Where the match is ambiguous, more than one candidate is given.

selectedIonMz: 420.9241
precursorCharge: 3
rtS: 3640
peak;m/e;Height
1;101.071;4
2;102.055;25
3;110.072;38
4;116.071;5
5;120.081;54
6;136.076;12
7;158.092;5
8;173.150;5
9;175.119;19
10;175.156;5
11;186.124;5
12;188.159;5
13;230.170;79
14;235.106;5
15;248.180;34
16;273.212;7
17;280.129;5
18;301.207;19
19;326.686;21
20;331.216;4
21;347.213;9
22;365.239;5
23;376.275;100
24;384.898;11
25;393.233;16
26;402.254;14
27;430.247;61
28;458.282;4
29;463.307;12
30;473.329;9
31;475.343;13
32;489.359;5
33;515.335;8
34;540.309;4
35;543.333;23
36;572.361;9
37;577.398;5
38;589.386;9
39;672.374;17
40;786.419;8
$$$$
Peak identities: y1 +K(+229.16) 376.275, y2 +V 475.343, y3 +N 589.386, b1 +(+229.16)-A 301.207, b2 +E 430.247, b3 +I 543.333, b4 +E 672.374, b5 +N 786.419, y3-NH3 572.361, a1 273.212, a2 402.254, a3 515.335, imm(E) 102.055, whole tag 230.170
Peptide candidates:
#1 (+229.16)-AEIENVK(+229.16): 0.99
Modifications: a TMT 6/10/11-plex tag on the N-terminus and a TMT 6/10/11-plex tag on K7; Explained intensity: 56%; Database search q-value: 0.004; Stretches of unproven order: none

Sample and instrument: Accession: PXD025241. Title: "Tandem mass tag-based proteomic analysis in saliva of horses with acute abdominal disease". The sample derives from Equus caballus. The sample: material: saliva; mixed conditions: acute abdominal disease and healthy horses with pooled internal standard. Protease: trypsin. Note that the instrument was Q Exactive Plus.